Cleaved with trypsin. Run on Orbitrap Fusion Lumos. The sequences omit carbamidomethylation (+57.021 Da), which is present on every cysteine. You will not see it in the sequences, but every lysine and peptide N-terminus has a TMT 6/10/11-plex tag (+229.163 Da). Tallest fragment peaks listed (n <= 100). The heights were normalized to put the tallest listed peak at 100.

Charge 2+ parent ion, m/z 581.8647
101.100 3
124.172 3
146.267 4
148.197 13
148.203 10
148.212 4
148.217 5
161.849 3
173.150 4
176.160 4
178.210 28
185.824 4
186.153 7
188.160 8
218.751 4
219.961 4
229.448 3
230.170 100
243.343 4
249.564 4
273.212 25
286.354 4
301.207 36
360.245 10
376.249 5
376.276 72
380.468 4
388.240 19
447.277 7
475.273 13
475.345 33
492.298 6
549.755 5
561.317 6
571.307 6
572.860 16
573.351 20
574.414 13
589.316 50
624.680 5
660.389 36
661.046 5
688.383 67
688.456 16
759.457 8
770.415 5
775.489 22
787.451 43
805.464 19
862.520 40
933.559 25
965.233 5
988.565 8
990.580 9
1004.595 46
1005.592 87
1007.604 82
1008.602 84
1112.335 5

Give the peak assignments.
whole tag (230.170); a1 (273.212); b1 (301.207); a2 (360.245); y1 (376.276); b2 (388.240); a3 (447.277); b3 (475.273); y2 (475.345); a4 (561.317); b4-H2O (571.307); prec-H2O^2 (572.860); prec-NH3^2 (573.351); y3 (574.414); b4 (589.316); a5 (660.389); b5 (688.383); y4 (688.456); a6 (759.457); y5 (775.489); b6 (787.451); y6 (862.520)

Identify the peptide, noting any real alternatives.
ASSNVVK
How sure: very strong, 99%

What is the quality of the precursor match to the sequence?
Calc. m/z 581.8634, error +2.2 ppm.